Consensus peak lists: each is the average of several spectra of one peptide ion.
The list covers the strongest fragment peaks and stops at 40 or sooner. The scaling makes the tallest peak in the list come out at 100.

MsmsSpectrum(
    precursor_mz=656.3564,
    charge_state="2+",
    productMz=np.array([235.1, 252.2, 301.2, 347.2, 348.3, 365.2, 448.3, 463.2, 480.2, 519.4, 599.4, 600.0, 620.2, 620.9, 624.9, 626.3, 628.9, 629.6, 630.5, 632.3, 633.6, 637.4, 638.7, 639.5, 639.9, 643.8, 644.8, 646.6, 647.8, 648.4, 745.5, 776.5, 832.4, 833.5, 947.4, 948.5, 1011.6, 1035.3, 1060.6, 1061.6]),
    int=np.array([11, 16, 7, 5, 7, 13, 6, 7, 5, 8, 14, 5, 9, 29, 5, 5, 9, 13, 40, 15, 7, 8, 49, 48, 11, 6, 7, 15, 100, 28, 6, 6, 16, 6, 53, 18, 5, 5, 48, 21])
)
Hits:
  NHLDSIIAFGPK, very high, 99%
Mods: none
Matched intensity: 57%
Backbone bonds with an ion: 9 of 11
Residues the ladder does not order: G10-K12
Peak assignments:
m/z 647.8: precursor-H2O++
m/z 947.4: y9
m/z 1060.6: y10
m/z 1061.6: y10 isotope
m/z 948.5: y9 isotope
m/z 252.2: b2
m/z 832.4: y8
m/z 632.3: y6
m/z 599.4: y11++
m/z 365.2: b3
m/z 235.1: b2-NH3
m/z 519.4: y5
m/z 348.3: b3-NH3
m/z 463.2: b4-NH3
m/z 301.2: y3
m/z 776.5: b7-NH3
m/z 745.5: y7
m/z 448.3: y4
m/z 833.5: y8 isotope
m/z 347.2: b3-H2O
m/z 480.2: b4
m/z 1011.6: b9

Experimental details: Source species: Schizosaccharomyces pombe. Which fragmentation method? CID. Expect fragment mass errors of up to 0.5 m/z.